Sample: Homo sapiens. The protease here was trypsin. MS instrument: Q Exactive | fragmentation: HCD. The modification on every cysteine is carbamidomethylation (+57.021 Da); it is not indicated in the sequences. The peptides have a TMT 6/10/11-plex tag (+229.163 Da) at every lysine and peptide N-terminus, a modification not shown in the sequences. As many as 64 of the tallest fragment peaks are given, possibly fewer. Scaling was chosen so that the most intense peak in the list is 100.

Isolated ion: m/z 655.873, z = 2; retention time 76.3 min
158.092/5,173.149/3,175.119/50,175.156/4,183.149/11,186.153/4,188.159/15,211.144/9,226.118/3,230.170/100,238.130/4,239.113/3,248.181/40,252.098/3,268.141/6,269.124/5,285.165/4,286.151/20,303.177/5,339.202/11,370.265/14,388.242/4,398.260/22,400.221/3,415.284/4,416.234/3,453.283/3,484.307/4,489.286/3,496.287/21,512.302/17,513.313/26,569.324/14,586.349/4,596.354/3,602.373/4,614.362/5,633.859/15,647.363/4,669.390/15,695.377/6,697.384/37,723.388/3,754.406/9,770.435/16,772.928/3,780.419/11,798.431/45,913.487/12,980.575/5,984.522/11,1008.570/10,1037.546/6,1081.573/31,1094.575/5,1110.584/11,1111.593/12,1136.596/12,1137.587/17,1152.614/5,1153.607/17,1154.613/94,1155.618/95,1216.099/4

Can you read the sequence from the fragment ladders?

Given a precursor m/z of 655.873 and a charge of 2+, the neutral mass equals 1309.731 Da.

y-ion ladder, read starting at the C-terminus, from H2O plus a proton (19.018):
y1 175.119: +156.101 = R
y2 303.177: +128.058 = Q
y4 513.313: +210.136 = a gap that fits L/I + P (order open)
y5 614.362: +101.049 = T
y? 913.487: +299.125 = an open gap
y? 984.522: +71.035 = A
Intact peptide (MH+) less the final y ion: 326.22 = P with the terminal +229.16

b series (read from the N-terminus; start 1.007, a proton):
b2 398.260: +397.253 = a gap that fits A + P, after taking off the terminal +229.16 (order open)
b3 512.302: +114.042 = N
b4 569.324: +57.022 = G
b5 697.384: +128.060 = Q
b6 798.431: +101.047 = T
b8 1008.570: +210.139 = a gap that fits L/I + P (order open)
Last b ion to whole peptide (MH+, less water): 284.16 = a gap that fits Q + R (order open)

These steps get as far as PANGQT[gap 210.139]QR, leaving the gaps open.

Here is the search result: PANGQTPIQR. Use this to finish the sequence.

210.139 Da is PI, whose residues add up to 210.137.
Its calculated mass is 1309.731 Da, and the precursor gives 1309.731.

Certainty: very high
Annotation:
158.092 y1-NH3
175.119 y1
230.170 cleaved tag
285.165 y2-H2O
286.151 y2-NH3
303.177 y2
339.202 int(PIQ)
370.265 a2
398.260 b2
400.221 y7++
484.307 a3
496.287 y4-NH3
512.302 b3
513.313 y4
569.324 b4
596.354 y5-H2O
614.362 y5
647.363 precursor-NH3++
669.390 a5
697.384 b5
770.435 a6
780.419 b6-H2O
798.431 b6
913.487 y8
980.575 a8
984.522 y9
1008.570 b8